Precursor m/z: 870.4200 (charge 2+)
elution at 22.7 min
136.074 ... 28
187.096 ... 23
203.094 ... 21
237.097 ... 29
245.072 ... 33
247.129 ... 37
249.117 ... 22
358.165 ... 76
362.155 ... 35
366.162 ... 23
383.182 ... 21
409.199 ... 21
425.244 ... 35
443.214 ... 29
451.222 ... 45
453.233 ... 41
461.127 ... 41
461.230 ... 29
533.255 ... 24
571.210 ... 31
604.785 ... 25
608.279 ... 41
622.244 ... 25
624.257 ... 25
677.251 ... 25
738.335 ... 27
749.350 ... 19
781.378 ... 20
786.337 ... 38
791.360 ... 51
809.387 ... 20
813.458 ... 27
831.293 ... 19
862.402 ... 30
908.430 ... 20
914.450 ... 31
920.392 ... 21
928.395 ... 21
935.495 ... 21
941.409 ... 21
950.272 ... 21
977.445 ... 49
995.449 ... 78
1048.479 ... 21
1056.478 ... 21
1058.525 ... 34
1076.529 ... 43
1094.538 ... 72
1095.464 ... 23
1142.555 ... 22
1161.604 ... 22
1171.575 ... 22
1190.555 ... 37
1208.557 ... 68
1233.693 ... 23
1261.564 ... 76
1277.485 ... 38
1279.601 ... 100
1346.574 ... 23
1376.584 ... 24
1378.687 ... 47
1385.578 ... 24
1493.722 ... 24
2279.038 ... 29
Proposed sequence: EDLINSHADVNAVDDL
Assignment confidence: secure, 99%
Modifications: none
Elemental formula: C72H114N20O30
Mass error: +14.1 ppm
Cleavages seen: 9 of 15
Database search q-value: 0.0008
Source protein: Neurogenic locus notch homolog protein 1 (NOTCH1, P46531)
Position in protein: 2012-2027
Protein's organism: Homo sapiens
What each peak is:
136.074 ... 28 = unassigned
187.096 ... 23 = unassigned
203.094 ... 21 = unassigned
237.097 ... 29 = unassigned
245.072 ... 33 = b2
247.129 ... 37 = y2
249.117 ... 22 = unassigned
358.165 ... 76 = b3
362.155 ... 35 = y3
366.162 ... 23 = unassigned
383.182 ... 21 = unassigned
409.199 ... 21 = unassigned
425.244 ... 35 = unassigned
443.214 ... 29 = y4-H2O
451.222 ... 45 = unassigned
453.233 ... 41 = b4-H2O
461.127 ... 41 = unassigned
461.230 ... 29 = y4
533.255 ... 24 = unassigned
571.210 ... 31 = unassigned
604.785 ... 25 = b11(2+)
608.279 ... 41 = unassigned
622.244 ... 25 = unassigned
624.257 ... 25 = unassigned
677.251 ... 25 = unassigned
738.335 ... 27 = b14-H2O(2+)
749.350 ... 19 = unassigned
781.378 ... 20 = unassigned
786.337 ... 38 = unassigned
791.360 ... 51 = b7-H2O
809.387 ... 20 = b7
813.458 ... 27 = unassigned
831.293 ... 19 = unassigned
862.402 ... 30 = b8-H2O
908.430 ... 20 = unassigned
914.450 ... 31 = unassigned
920.392 ... 21 = unassigned
928.395 ... 21 = unassigned
935.495 ... 21 = unassigned
941.409 ... 21 = unassigned
950.272 ... 21 = unassigned
977.445 ... 49 = b9-H2O
995.449 ... 78 = b9
1048.479 ... 21 = unassigned
1056.478 ... 21 = unassigned
1058.525 ... 34 = unassigned
1076.529 ... 43 = b10-H2O
1094.538 ... 72 = b10
1095.464 ... 23 = unassigned
1142.555 ... 22 = unassigned
1161.604 ... 22 = unassigned
1171.575 ... 22 = unassigned
1190.555 ... 37 = b11-H2O
1208.557 ... 68 = b11
1233.693 ... 23 = unassigned
1261.564 ... 76 = b12-H2O
1277.485 ... 38 = unassigned
1279.601 ... 100 = b12
1346.574 ... 23 = unassigned
1376.584 ... 24 = unassigned
1378.687 ... 47 = b13
1385.578 ... 24 = unassigned
1493.722 ... 24 = b14
2279.038 ... 29 = unassigned

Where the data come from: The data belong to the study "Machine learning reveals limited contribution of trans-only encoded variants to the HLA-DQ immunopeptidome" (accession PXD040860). The sample was sourced from Homo sapiens. The workflow contained no protease digestion step. Measured on TripleTOF 5600.